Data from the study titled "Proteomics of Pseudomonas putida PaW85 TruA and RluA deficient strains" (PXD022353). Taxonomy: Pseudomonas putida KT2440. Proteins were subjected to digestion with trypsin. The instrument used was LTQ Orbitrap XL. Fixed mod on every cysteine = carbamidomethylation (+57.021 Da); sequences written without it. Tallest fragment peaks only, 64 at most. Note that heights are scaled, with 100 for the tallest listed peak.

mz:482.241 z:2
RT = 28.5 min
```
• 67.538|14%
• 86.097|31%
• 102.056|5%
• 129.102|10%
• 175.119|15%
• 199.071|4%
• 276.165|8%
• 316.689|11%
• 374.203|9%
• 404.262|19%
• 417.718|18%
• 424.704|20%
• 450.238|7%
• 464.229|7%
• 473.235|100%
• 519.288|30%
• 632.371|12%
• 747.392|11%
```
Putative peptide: ESDLDKTR (prob. 0.90)
Molecular formula: C38H66N12O17
Bonds covered: 7 of 7
Neutral mass: 962.467 Da
Peak annotations:
immonium L/I 86.10
a(1) 102.06
y(1) 175.12
b(2)-18 199.07
y(2) 276.17
y(5)(2+) 316.69
y(6)(2+) 374.20
y(3) 404.26
y(7)(2+) 417.72
precursor-18(2+) 473.24
y(4) 519.29
y(5) 632.37
y(6) 747.39